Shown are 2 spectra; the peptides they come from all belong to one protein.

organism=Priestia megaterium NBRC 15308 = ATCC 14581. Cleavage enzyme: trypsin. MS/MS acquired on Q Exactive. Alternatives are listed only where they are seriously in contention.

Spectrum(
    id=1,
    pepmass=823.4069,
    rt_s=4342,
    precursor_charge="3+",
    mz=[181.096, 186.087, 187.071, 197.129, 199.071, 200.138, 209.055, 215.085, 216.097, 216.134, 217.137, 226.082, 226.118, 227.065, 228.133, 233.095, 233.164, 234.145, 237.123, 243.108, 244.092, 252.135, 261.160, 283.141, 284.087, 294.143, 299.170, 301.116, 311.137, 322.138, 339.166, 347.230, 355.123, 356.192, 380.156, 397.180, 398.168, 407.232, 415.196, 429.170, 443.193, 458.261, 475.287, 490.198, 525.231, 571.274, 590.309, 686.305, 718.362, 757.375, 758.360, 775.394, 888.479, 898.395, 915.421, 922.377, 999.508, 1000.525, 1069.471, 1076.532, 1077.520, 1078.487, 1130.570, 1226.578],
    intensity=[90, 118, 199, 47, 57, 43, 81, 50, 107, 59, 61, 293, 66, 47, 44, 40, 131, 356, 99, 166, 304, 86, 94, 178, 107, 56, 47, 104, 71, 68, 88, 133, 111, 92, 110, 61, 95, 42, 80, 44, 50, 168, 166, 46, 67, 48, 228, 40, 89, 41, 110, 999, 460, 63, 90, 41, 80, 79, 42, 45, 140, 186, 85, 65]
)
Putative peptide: GVDGNKDQTYFLNQLGQDQLSK [secure]
Annotated peaks: int(GQ) = 186.087; int(LN-CO) = 200.138; int(DQ-CO) = 216.097; y(2)-H2O+ = 216.134; int(LN) = 228.133; int(FL-CO) = 233.164; y(2)+ = 234.145; int(NQ) = 243.108; int(DQ) = 244.092; int(FL) = 261.160; int(QLG) = 299.170; int(GQD) = 301.116; b(4)-H2O+ = 311.137; y(3)+ = 347.230; int(LNQ) = 356.192; a(5)+ = 415.196; int(GQDQ) = 429.170; b(5)+ = 443.193; y(4)-NH3+ = 458.261; y(4)+ = 475.287; b(6)+ = 571.274; y(5)+ = 590.309; b(7)+ = 686.305; y(6)+ = 718.362; y(7)-H2O+ = 757.375; y(7)-NH3+ = 758.360; y(7)+ = 775.394; y(8)+ = 888.479; b(9)-NH3+ = 898.395; b(9)+ = 915.421; y(9)-NH3+ = 999.508; b(10)+ = 1078.487; y(10)+ = 1130.570

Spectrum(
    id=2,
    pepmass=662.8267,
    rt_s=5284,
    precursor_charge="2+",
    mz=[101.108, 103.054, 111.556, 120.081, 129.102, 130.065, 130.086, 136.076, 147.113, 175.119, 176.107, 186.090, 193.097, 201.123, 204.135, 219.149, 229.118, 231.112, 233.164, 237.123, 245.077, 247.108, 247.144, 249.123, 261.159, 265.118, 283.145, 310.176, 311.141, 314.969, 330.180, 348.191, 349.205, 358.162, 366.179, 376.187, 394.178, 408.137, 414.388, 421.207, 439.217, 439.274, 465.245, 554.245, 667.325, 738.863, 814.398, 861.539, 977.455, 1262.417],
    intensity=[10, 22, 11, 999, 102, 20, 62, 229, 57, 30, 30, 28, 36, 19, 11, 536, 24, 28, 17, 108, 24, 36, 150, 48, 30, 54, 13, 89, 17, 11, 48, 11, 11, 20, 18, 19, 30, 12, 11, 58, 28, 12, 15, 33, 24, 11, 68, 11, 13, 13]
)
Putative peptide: VFTYFLDEYK [secure]
Annotated peaks: imm. K = 101.108; imm. F = 120.081; y(1)-H2O+ = 129.102; y(1)-NH3+ = 130.086; imm. Y = 136.076; y(1)+ = 147.113; int(LD-CO) = 201.123; a(2)+ = 219.149; int(LD) = 229.118; int(FT-H2O) = 231.112; int(FL-CO) = 233.164; int(TY-CO) = 237.123; int(DE) = 245.077; int(TY-H2O) = 247.108; b(2)+ = 247.144; int(FT) = 249.123; int(FL) = 261.159; int(TY) = 265.118; int(YF-CO) = 283.145; y(2)+ = 310.176; int(YF) = 311.141; b(3)-H2O+ = 330.180; b(3)+ = 348.191; int(LDE) = 358.162; int(FLD) = 376.187; int(DEY) = 408.137; y(3)-H2O+ = 421.207; y(3)+ = 439.217; y(4)+ = 554.245; y(5)+ = 667.325; y(6)+ = 814.398; y(7)+ = 977.455

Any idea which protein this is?
tRNA-specific 2-thiouridylase MnmA (trmU, A0A0B6AQL2).

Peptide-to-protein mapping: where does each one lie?
VFTYFLDEYK (84-93), GVDGNKDQTYFLNQLGQDQLSK (145-166).

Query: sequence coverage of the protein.
The peptides cover 32 of the 370 residues, i.e. 9%.